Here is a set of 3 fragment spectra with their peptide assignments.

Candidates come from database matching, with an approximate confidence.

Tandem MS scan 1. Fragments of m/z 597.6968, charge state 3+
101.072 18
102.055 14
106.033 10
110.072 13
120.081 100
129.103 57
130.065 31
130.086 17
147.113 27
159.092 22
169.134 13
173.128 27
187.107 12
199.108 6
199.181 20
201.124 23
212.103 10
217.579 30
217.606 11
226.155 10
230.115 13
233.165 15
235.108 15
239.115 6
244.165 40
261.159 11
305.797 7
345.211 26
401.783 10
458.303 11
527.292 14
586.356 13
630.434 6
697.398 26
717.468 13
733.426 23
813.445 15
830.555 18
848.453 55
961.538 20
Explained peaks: y1 = 147.113 | y2 = 244.165 | y3 = 345.211 | y5 = 586.356 | y6 = 733.426 | y7 = 848.453 | y8 = 961.538 | b2(2+) = 129.103 | b5 = 630.434 | b6 = 717.468 | b7 = 830.555 | y1-17 = 130.086 | y2-18 = 226.155 | internal LS-28 = 173.128 | internal TP = 199.108 | internal LS = 201.124 | internal LF-28 = 233.165 | internal LF = 261.159 | immonium Q = 101.072 | immonium F = 120.081
Interpretation: KKLFLSLLDFQITPK
P(correct): 99%
Monoisotopic mass: 1790.0706 Da; Bond coverage: 10 of 14; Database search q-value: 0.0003; Organism: Homo sapiens

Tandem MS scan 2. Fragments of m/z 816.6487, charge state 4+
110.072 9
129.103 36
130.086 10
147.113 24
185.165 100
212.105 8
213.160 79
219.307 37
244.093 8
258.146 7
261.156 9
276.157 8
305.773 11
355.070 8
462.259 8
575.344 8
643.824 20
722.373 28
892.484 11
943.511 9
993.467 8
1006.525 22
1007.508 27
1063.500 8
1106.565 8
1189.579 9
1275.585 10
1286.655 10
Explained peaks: y1 = 147.113 | y2 = 276.157 | y4 = 462.259 | y5 = 575.344 | y6 = 722.373 | y8 = 892.484 | y9 = 1006.525 | b2 = 213.160 | y1-18 = 129.103 | y1-17 = 130.086 | y2-18 = 258.146 | a2 = 185.165 | internal QD = 244.093 | immonium H = 110.072
Interpretation: VLVDHFGYTKDDKHEQDMVNGIM[+15.9949]LSVEK
P(correct): 90%
Monoisotopic mass: 3262.5638 Da; Bond coverage: 8 of 27; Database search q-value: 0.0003; Organism: Homo sapiens

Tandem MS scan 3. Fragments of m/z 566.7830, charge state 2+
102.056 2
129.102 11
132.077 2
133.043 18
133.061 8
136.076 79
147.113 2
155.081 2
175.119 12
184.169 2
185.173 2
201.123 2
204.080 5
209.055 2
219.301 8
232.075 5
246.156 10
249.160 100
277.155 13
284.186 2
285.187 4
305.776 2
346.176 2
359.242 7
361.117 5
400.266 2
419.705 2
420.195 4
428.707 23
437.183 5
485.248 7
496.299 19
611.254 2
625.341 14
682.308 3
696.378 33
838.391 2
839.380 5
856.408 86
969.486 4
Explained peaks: y1 = 175.119 | y2 = 246.156 | y3 = 359.242 | y4 = 496.299 | y5 = 625.341 | y6 = 696.378 | y7 = 856.408 | y7(2+) = 428.707 | y8 = 969.486 | y8(2+) = 485.248 | b2 = 277.155 | b3 = 437.183 | y7-18 = 838.391 | y7-17 = 839.380 | y7-18(2+) = 419.705 | y7-17(2+) = 420.195 | a2 = 249.160 | internal C[+57.0215]A-28 = 204.080 | internal C[+57.0215]A = 232.075 | internal C[+57.0215]AE = 361.117 | immonium E = 102.056 | immonium C(cam) = 133.043 | immonium Y = 136.076
Interpretation: YIC[+57.0215]AEHLAR
P(correct): 99%
Monoisotopic mass: 1131.5495 Da; Bond coverage: 8 of 8; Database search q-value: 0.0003; Organism: Homo sapiens

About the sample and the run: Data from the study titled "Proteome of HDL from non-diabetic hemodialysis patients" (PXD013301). Origin (species): Homo sapiens. The study characterises the protein composition of HDL particles isolated from plasma of non-diabetic hemodialysis patients and compares it with HDL from healthy potential kidney donors. Label-free quantification identifies HDL proteins that are more or less abundant in hemodialysis patients. Conditions of this sample: material: HDL from plasma; clinical group: healthy control (potential kidney donor). The peptides come from proteins digested with trypsin. Instrument: Q Exactive.